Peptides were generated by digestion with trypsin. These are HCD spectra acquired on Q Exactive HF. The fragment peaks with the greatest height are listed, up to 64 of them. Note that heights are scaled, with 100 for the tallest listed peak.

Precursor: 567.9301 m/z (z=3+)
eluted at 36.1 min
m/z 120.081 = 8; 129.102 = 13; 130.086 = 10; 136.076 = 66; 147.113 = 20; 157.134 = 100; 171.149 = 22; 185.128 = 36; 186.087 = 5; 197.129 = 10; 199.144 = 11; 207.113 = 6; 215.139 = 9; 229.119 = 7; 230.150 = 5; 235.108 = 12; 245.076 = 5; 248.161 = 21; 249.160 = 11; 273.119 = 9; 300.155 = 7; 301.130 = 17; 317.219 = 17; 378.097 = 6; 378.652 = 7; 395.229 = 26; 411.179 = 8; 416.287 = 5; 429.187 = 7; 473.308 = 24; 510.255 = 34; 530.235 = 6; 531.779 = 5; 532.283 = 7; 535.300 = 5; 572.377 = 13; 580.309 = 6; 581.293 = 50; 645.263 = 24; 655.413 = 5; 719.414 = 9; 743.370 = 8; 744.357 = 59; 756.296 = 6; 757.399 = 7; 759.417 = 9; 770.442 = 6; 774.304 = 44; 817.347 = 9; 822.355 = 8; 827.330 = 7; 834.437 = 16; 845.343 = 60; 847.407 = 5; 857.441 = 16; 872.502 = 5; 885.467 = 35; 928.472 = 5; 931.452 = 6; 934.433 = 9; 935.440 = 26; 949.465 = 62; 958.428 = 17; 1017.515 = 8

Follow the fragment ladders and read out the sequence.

Precursor record: m/z 567.9301 | charge 3+ | neutral mass 1700.768 Da.

From the C-terminus, the y series, with water plus one proton (19.018) as its origin:
y1 147.113: +128.095 = K
y2 248.161: +101.048 = T
y3 395.229: +147.068 = F
y4 510.255: +115.026 = tentatively D
y5 581.293: +71.038 = A
y6 744.357: +163.064 = Y
y7 857.441: +113.084 = L/I
y8 928.472: +71.031 = A
How far from the last y ion to MH+? 773.30 = a stretch that the mass alone does not identify

The b-ion series, read from the N-terminus, with a start of 1.007 (one proton):
b2 301.130: +300.123 = perhaps H + Y, or N + W (order unknown)
b3 429.187: +128.057 = Q
b4 530.235: +101.048 = T
b5 645.263: +115.028 = D
b6 774.304: +129.041 = E
b7 845.343: +71.039 = A
b8 958.428: +113.085 = L/I

These singly charged ions give only part of the sequence: (300.123 Da)QTDEALYA(115.026 Da)FTK. Mass does not tell L from I, so L stands for either.

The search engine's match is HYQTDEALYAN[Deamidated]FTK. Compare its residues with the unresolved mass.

- HY: calculated 300.122, observed 300.123
- N[Deamidated]: calculated 115.027, observed 115.026
The whole peptide comes to 1700.768 Da, against 1700.768 measured.

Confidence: 0.99
Peaks accounted for: 120.081 = imm. F, 129.102 = y(1)-H2O, 130.086 = y(1)-NH3, 136.076 = imm. Y, 147.113 = y(1), 157.134 = AL-CO internal, 185.128 = AL internal, 207.113 = YA-CO internal, 230.150 = y(2)-H2O, 235.108 = YA internal, 245.076 = DE internal, 248.161 = y(2), 301.130 = b(2), 378.652 = b(6)-H2O++, 395.229 = y(3), 411.179 = b(3)-H2O, 429.187 = b(3), 510.255 = y(4), 530.235 = b(4), 581.293 = y(5), 645.263 = b(5), 744.357 = y(6), 756.296 = b(6)-H2O, 774.304 = b(6), 817.347 = a(7), 827.330 = b(7)-H2O, 845.343 = b(7), 857.441 = y(7), 928.472 = y(8), 958.428 = b(8)